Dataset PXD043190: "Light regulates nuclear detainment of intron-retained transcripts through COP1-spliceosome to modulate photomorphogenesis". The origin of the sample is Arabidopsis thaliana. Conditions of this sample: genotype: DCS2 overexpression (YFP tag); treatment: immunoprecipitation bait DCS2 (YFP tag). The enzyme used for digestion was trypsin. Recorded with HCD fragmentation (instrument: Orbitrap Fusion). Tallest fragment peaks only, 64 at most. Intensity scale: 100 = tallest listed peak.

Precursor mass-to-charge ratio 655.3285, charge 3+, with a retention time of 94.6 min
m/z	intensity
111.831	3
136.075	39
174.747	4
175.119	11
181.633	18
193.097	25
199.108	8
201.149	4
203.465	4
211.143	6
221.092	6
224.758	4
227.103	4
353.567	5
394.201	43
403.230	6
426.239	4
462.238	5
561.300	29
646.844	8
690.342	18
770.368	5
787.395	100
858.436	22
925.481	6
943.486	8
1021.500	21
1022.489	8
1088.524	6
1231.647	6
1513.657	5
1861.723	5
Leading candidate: GYSGPLASPLYAPESALDR, high
Mods: none
Molecular formula: C88H134N22O29
Calculated mass: 1962.9687 Da
Matched intensity: 80%
Backbone bonds with an ion: 8 of 18
Identified fragments:
ion	m/z
y7	787.395
y7++	394.201
imm(Y)	136.075
y5	561.300
a2	193.097
y8	858.436
y9	1021.500
y6	690.342
y1	175.119
int(PE-CO)	199.108
b10	943.486
y3	403.230
b2	221.092
int(PL)	211.143
b10-H2O	925.481
y7-NH3	770.368
int(PE)	227.103